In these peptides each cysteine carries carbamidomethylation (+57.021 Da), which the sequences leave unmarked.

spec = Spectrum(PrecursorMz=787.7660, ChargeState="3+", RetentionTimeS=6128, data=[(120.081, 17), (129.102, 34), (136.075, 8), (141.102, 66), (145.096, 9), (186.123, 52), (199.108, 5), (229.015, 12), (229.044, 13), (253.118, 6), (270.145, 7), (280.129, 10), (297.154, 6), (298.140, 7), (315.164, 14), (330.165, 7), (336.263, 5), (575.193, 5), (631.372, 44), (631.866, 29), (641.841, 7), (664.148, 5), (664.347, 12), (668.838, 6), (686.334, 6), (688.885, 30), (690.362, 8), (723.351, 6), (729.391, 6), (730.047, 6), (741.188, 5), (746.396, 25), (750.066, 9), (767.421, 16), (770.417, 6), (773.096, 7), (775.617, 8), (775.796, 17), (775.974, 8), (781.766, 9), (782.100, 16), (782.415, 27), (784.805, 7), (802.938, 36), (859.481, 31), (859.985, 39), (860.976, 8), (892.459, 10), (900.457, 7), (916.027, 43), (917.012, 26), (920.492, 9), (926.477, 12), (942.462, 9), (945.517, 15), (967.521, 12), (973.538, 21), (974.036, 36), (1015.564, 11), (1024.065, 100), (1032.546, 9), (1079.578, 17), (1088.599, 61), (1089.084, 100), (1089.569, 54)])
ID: GKETDLLLDDSLVSIFGNRRL
Match probability: 0.90
PTMs: none
Molecular formula: C103H173N29O34
Calculated monoisotopic mass: 2360.2700 Da
Mass error: +2.6 ppm
Organism: Homo sapiens
Neutral mass: 2360.276 Da
Peptide ends: one end was not made by the enzyme
Peak labels:
  120.081 F immonium
  186.123 b2
  297.154 b3-H2O
  298.140 b3-NH3
  315.164 b3
  330.165 TDL internal
  631.372 y11^2
  688.885 y12^2
  746.396 y13^2
  781.766 parent-H2O^3
  782.100 parent-NH3^3
  802.938 y14^2
  859.481 y15^2
  859.985 y15^2 M+1
  916.027 y16^2
  945.517 y8-NH3
  967.521 b9-H2O
  973.538 y17^2
  974.036 y17^2 M+1
  1015.564 y18-NH3^2
  1024.065 y18^2
  1079.578 y19-H2O^2
  1088.599 y19^2

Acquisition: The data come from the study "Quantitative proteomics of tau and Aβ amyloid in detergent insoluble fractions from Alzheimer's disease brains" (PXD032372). The sample comes from Homo sapiens. The protease here was Lys-N. Tandem mass spectra were obtained on Orbitrap Eclipse by means of HCD fragmentation.